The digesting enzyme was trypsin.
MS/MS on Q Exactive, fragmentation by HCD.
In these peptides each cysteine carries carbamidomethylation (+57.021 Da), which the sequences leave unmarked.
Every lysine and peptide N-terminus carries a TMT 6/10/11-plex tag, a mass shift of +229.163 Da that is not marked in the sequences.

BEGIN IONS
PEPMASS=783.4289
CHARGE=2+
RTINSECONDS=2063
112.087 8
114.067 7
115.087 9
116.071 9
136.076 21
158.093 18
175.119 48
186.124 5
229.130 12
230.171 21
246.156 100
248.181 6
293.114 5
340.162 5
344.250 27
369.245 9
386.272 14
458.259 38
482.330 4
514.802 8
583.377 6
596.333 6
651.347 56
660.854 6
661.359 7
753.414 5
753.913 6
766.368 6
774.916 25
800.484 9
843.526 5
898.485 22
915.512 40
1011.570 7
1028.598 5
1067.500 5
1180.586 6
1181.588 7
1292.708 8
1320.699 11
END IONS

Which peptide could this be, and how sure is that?
1) RLTAEDLYEAR (high, 99%)

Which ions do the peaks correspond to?
112.087: R-NH3 immonium, 136.076: Y immonium, 158.093: y1-NH3, 175.119: y1, 229.130: y2-NH3, 230.171: cleaved tag, 246.156: y2, 293.114: internal YE, 386.272: b1, 458.259: b6 2+, 482.330: b2-NH3, 514.802: b7 2+, 583.377: b3-NH3, 596.333: b8 2+, 651.347: y5, 660.854: b9 2+, 661.359: b9 2+ M+1, 766.368: y6, 774.916: precursor-NH3 2+, 800.484: b5, 898.485: b6-NH3, 915.512: b6, 1011.570: b7-NH3, 1028.598: b7, 1067.500: y9, 1180.586: y10, 1181.588: y10 M+1, 1292.708: a9, 1320.699: b9